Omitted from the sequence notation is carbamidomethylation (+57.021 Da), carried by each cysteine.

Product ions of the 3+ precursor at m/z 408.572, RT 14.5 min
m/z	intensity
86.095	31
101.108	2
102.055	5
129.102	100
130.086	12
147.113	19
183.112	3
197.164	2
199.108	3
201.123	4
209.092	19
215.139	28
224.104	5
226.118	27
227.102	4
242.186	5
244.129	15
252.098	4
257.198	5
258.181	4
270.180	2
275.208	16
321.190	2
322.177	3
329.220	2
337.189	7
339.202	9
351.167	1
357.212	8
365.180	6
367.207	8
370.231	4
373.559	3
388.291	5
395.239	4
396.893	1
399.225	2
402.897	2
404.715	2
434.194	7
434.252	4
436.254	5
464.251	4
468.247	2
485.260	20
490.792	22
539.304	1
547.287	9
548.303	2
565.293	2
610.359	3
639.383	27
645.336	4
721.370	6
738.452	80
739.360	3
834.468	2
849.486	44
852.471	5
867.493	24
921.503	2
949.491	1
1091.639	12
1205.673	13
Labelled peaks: 147.113: y1 +K; 367.207: y6²⁺; 834.468: y7 +T; 721.370: b6; 921.503: b8 +SL; 539.304: b9²⁺ +R; 129.102: y1-H2O; 130.086: y1-NH3; 402.897: prec-NH3³⁺; 86.095: immonium L/I; 101.108: immonium K; 102.055: immonium E
What it could be:
1. LLYTTESLRK [0.70]
Observed mass: 1222.694 Da

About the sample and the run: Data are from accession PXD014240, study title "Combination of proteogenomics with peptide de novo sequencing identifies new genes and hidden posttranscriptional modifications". The biological source of the sample is Sordaria macrospora. Conditions of this sample: strain: R19027 (wild type); genotype: wild type; genome: PRJNA391581; material: mycelium; time: 7 days; medium: BMM liquid medium; method: trypsin digestion, pH 8. Cleaved with trypsin.